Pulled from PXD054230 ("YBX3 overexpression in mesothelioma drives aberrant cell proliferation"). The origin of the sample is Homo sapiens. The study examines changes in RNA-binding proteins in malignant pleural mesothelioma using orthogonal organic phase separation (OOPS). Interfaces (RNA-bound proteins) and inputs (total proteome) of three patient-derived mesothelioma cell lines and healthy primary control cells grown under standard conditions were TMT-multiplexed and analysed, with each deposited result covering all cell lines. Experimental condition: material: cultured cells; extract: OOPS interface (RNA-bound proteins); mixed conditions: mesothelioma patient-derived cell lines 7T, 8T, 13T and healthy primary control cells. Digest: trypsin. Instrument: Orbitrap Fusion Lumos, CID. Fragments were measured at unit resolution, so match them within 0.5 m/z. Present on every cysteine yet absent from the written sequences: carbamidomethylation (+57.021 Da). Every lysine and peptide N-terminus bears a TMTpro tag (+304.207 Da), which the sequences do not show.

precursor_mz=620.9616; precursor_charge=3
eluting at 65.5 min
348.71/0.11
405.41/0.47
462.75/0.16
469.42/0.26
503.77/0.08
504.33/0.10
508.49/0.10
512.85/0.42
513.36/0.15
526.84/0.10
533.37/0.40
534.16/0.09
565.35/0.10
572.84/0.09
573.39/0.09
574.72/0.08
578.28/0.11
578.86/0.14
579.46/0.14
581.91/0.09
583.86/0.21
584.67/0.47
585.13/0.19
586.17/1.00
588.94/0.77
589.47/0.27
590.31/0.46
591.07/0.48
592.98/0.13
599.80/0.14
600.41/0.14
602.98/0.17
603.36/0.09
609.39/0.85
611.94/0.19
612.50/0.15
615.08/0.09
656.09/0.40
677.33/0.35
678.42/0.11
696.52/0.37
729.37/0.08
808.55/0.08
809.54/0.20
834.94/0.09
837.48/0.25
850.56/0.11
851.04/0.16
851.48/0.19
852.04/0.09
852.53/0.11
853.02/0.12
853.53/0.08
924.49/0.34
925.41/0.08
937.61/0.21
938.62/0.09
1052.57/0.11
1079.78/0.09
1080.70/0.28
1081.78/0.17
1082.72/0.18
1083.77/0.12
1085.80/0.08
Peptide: LM(+15.99)MLQSCSGPTCR, 70%; LMM(+15.99)LQSCSGPTCR, 25%
The site of the modification is ambiguous.
Source protein: N-acetylglucosamine-6-sulfatase (GNS, P15586); Location: 507-519; Precursor neutral mass: 1859.863 Da
Assignments, assuming the first:
348.71/0.11 (?)
405.41/0.47 (?)
462.75/0.16 (y8++)
469.42/0.26 (?)
503.77/0.08 (b6-H2O++)
504.33/0.10 (?)
508.49/0.10 (?)
512.85/0.42 (b6++)
513.36/0.15 (?)
526.84/0.10 (y9++)
533.37/0.40 (y4)
534.16/0.09 (?)
565.35/0.10 (b2)
572.84/0.09 (?)
573.39/0.09 (?)
574.72/0.08 (?)
578.28/0.11 (?)
578.86/0.14 (?)
579.46/0.14 (?)
581.91/0.09 (?)
583.86/0.21 (?)
584.67/0.47 (?)
585.13/0.19 (?)
586.17/1.00 (?)
588.94/0.77 (?)
589.47/0.27 (?)
590.31/0.46 (y5)
591.07/0.48 (?)
592.98/0.13 (b7++)
599.80/0.14 (?)
600.41/0.14 (?)
602.98/0.17 (?)
603.36/0.09 (?)
609.39/0.85 (?)
611.94/0.19 (?)
612.50/0.15 (?)
615.08/0.09 (precursor-H2O+++)
656.09/0.40 (b9-H2O++)
677.33/0.35 (y6)
678.42/0.11 (?)
696.52/0.37 (b3)
729.37/0.08 (?)
808.55/0.08 (?)
809.54/0.20 (b4)
834.94/0.09 (?)
837.48/0.25 (y7)
850.56/0.11 (?)
851.04/0.16 (?)
851.48/0.19 (?)
852.04/0.09 (?)
852.53/0.11 (?)
853.02/0.12 (?)
853.53/0.08 (?)
924.49/0.34 (y8)
925.41/0.08 (y8 isotope)
937.61/0.21 (b5)
938.62/0.09 (b5 isotope)
1052.57/0.11 (y9)
1079.78/0.09 (?)
1080.70/0.28 (?)
1081.78/0.17 (?)
1082.72/0.18 (?)
1083.77/0.12 (?)
1085.80/0.08 (?)